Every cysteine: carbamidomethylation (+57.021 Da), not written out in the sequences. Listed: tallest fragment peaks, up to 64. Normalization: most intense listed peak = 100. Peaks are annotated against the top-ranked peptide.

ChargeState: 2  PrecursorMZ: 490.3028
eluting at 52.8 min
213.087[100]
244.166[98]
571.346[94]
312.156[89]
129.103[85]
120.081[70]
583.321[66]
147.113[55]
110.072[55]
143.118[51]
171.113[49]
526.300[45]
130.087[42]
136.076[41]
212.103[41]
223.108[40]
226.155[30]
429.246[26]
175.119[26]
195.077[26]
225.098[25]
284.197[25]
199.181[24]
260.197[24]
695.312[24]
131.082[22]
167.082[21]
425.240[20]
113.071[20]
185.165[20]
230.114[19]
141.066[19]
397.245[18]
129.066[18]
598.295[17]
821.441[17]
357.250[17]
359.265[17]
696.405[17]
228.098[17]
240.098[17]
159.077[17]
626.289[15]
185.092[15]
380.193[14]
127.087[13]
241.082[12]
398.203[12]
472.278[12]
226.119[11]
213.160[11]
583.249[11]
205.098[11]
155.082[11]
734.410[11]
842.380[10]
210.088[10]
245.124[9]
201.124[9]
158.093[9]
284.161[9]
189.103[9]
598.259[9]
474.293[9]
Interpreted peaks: y1 +K at 147.113 | y5 at 429.246 | y6 +P at 526.300 | y7 +G at 583.321 | y8 +L at 696.405 | b2 +AV at 171.113 | b3 +L at 284.197 | y1-H2O at 129.103 | y1-NH3 at 130.087 | a2 at 143.118 | int PGA at 226.119 | int PPGAG at 380.193
First choice: AVLLGPPGAGK
Match confidence: 99%
Modifications: none
Elemental formula: C45H78N12O12
Cleavages seen: 6 of 10
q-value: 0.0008
Protein: Adenylate kinase 2, mitochondrial (Ak2, Q9WTP6)
Position in protein: 18-28
Organism: Mus musculus
Observed mass: 978.591 Da
Order taken from the database: A1-V2, P7-G10

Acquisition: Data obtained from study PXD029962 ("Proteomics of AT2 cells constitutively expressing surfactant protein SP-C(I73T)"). This one is from Mus musculus. AT2 cells isolated, proteins extracted by MPLEx, reduced, alkylated, trypsin digested, C18 desalted; nanoLC (70 cm C18) on Q Exactive HF-X, data-dependent HCD, label-free. Sample conditions: strain: C57BL/6J; material: isolated lung alveolar type 2 cells; genotype: Sftpc I73T knock-in with Emc3 deletion in AT2 cells (I73T/CreERT;Emc3 flox/flox). The protein sample was treated with trypsin for digestion. Which fragmentation method? HCD.